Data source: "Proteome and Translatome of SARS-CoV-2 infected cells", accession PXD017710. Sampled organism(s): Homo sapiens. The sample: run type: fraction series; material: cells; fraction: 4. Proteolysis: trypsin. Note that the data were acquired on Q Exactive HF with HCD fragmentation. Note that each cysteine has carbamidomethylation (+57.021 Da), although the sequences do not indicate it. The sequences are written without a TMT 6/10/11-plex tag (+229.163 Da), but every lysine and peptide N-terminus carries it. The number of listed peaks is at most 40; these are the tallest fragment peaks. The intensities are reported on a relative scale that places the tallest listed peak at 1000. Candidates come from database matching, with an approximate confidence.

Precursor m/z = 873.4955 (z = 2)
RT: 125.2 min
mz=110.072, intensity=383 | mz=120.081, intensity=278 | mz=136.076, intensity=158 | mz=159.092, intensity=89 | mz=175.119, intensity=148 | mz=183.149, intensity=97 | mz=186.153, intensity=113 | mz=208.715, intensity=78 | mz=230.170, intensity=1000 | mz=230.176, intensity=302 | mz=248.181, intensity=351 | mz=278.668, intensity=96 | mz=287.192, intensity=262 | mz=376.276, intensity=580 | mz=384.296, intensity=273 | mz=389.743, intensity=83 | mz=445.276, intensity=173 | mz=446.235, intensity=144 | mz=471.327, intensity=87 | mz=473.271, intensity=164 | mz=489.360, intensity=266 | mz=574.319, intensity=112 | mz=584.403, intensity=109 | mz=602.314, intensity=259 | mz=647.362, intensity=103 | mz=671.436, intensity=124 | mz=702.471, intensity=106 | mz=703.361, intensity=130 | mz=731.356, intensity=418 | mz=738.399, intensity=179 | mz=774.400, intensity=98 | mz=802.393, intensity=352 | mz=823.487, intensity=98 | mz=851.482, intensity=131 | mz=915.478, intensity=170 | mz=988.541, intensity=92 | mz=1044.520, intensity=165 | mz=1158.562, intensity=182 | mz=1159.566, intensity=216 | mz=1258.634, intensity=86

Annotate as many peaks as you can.
y1 +K	376.276
y2 +I	489.360
y4 +NV	702.471
b1 +G	287.192
b2 +W	473.271
b3 +E	602.314
b4 +E	731.356
b5 +A	802.393
b6 +L	915.478
b7 +E	1044.520
b8 +N	1158.562
a2	445.276
a3	574.319
a4	703.361
a5	774.400
imm W	159.092
intact tag	230.170
b8 iso1	1159.566

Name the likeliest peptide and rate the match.
GWEEALENVIK [confident]

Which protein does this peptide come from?
HEAT repeat-containing protein 1 (HEATR1, Q9H583), residues 639 to 649.

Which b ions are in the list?
b1, b2, b3, b4, b5, b6, b7 and b8.

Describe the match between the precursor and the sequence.
The calculated m/z is 873.4955, so the error is 0.0 ppm.

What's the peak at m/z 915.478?
The ion at m/z 915.478 is b6, corresponding to the first 6 residues (GWEEAL), charge 1+.